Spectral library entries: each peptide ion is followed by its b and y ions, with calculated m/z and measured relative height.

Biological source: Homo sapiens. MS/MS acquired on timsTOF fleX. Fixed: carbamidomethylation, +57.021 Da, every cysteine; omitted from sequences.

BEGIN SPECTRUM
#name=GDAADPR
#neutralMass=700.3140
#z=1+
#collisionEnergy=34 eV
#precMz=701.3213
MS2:
527.210=0.361 b6
458.236=1.000 y4
430.157=0.727 b5
315.130=0.458 b4
272.172=0.392 y2
END SPECTRUM

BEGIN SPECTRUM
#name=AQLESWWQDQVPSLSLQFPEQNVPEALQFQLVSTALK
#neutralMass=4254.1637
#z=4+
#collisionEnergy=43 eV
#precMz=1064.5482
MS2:
1544.868=0.228 y14
1442.776=0.475 y26²⁺
1371.633=1.000 b11
1294.192=0.414 y23²⁺
1272.564=0.185 b10
1247.736=0.407 y11
1194.134=0.376 y21²⁺
1144.506=0.401 b9
1134.652=0.352 y10
1130.105=0.290 y20²⁺
1056.570=0.920 y19²⁺
1029.479=0.389 b8
1006.593=0.191 y9
901.420=0.469 b7
859.525=0.340 y8
772.938=0.389 y14²⁺
731.466=0.302 y7
715.341=0.839 b6
624.372=0.469 y11²⁺
618.382=0.636 y6
529.262=0.407 b5
519.314=0.741 y5
503.800=0.525 y9²⁺
442.230=0.395 b4
432.282=0.395 y4
331.234=0.500 y3
END SPECTRUM

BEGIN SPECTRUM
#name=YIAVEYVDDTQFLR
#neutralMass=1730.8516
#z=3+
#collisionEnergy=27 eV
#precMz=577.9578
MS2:
1285.606=0.268 y10
1156.563=0.305 y9
1068.488=0.378 b9
993.500=0.274 y8
953.461=0.146 b8
894.432=1.000 y7
838.435=0.152 b7
784.901=0.433 y13²⁺
779.405=0.451 y6
739.366=0.482 b6
728.359=0.457 y12²⁺
664.378=0.500 y5
576.303=0.323 b5
563.330=0.408 y4
447.719=0.878 y7²⁺
447.260=0.122 b4
435.271=0.476 y3
348.192=0.366 b3
288.203=0.476 y2
END SPECTRUM

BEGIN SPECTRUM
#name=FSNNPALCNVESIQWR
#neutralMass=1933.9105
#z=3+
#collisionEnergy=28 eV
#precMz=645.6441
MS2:
1191.557=0.489 y9
1031.527=0.549 y8
1018.441=0.617 b9
917.484=0.414 y7
904.398=0.226 b8
818.416=0.564 y6
744.367=0.218 b7
736.869=0.744 y12²⁺
689.373=1.000 y5
631.283=0.293 b6
602.341=0.594 y4
560.246=0.737 b5
489.257=0.353 y3
463.194=0.805 b4
361.198=0.504 y2
END SPECTRUM

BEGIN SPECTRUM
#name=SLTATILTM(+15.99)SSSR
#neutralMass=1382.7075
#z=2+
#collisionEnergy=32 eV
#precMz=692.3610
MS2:
1209.603=0.320 b12
1183.599=0.640 y11
1082.551=0.220 y10
1011.514=0.910 y9
474.256=0.960 b5
373.208=0.570 b4
302.171=1.000 b3
END SPECTRUM

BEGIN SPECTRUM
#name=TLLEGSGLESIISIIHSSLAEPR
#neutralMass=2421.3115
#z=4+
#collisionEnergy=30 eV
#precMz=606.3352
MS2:
1209.659=0.428 y11
1122.627=0.448 y10
1009.543=0.338 y9
987.499=0.318 b10
983.534=0.636 y19²⁺
900.467=0.377 b9
896.458=0.428 y8
826.454=0.539 y15²⁺
771.425=0.331 b8
761.933=0.584 y14²⁺
759.400=0.532 y7
718.417=0.688 y13²⁺
672.367=0.377 y6
661.875=0.487 y12²⁺
658.341=0.305 b7
605.333=0.688 y11²⁺
601.319=0.357 b6
585.336=1.000 y5
561.817=0.493 y10²⁺
505.275=0.506 y9²⁺
472.251=0.565 y4
457.266=0.409 b4
448.733=0.455 y8²⁺
401.214=0.662 y3
272.172=0.597 y2
END SPECTRUM

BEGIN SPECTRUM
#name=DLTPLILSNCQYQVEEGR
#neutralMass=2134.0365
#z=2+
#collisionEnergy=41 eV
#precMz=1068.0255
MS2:
1595.748=0.682 y13
1482.664=0.230 y12
1418.698=0.699 b12
1369.580=0.124 y11
1282.548=0.442 y10
1168.505=0.628 y9
1008.474=0.274 y8
880.416=0.212 y7
853.503=0.593 b8
766.471=0.841 b7
717.353=0.708 y6
653.387=0.637 b6
589.294=0.894 y5
540.303=0.575 b5
490.226=0.575 y4
361.183=1.000 y3
END SPECTRUM

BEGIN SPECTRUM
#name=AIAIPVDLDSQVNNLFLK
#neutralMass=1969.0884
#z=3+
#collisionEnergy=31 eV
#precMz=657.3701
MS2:
1177.621=0.409 y10
1062.594=0.329 y9
908.509=0.470 b9
857.972=0.611 y15²⁺
847.504=0.436 y7
801.430=1.000 y14²⁺
752.904=0.174 y13²⁺
748.435=0.792 y6
680.398=0.335 b7
634.392=0.074 y5
369.250=0.530 b4
256.166=0.315 b3
END SPECTRUM

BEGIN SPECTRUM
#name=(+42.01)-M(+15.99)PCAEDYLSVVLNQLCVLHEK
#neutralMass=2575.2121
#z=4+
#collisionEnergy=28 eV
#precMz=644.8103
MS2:
1451.804=0.718 y12
1352.735=0.154 y11
1253.667=0.474 y10
1140.583=0.718 y9
1125.423=0.295 b9
1038.391=0.327 b8
1026.540=0.635 y8
925.307=0.353 b7
898.482=0.532 y7
826.464=0.519 y14²⁺
785.397=0.141 y6
769.922=0.904 y13²⁺
762.243=0.263 b6
726.406=0.910 y12²⁺
676.871=1.000 y11²⁺
647.216=0.192 b5
627.337=0.090 y10²⁺
625.367=0.513 y5
570.795=0.577 y9²⁺
526.298=0.391 y4
413.214=0.423 y3
END SPECTRUM

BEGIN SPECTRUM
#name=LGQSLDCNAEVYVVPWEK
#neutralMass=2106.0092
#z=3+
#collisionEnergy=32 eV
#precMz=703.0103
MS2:
1449.668=0.081 b13
1350.599=0.190 b12
1219.636=0.040 y10
1187.536=0.270 b11
1148.599=0.258 y9
1088.468=0.286 b10
1019.556=0.157 y8
959.425=0.609 b9
920.488=0.730 y7
888.388=0.190 b8
861.414=0.343 y14²⁺
774.345=0.262 b7
757.424=0.927 y6
658.356=0.996 y5
614.314=0.391 b6
559.287=1.000 y4
510.282=0.314 y8²⁺
499.287=0.113 b5
462.235=0.286 y3
460.747=0.278 y7²⁺
386.203=0.286 b4
299.171=0.371 b3
END SPECTRUM

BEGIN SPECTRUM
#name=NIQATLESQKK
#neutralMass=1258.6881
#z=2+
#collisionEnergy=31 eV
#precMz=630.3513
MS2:
1032.568=0.561 y9
904.510=1.000 y8
833.473=0.588 y7
732.425=0.500 y6
619.341=0.885 y5
528.278=0.385 b5
490.298=0.527 y4
356.193=0.392 b3
END SPECTRUM

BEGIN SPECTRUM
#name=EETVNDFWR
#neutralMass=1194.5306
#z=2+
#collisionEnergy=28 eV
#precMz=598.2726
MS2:
1066.495=0.166 y8
1021.426=0.096 b8
937.453=0.854 y7
836.405=0.514 y6
737.337=1.000 y5
623.294=0.270 y4
573.251=0.228 b5
508.267=0.286 y3
361.198=0.278 y2
360.140=0.332 b3
259.092=0.336 b2
END SPECTRUM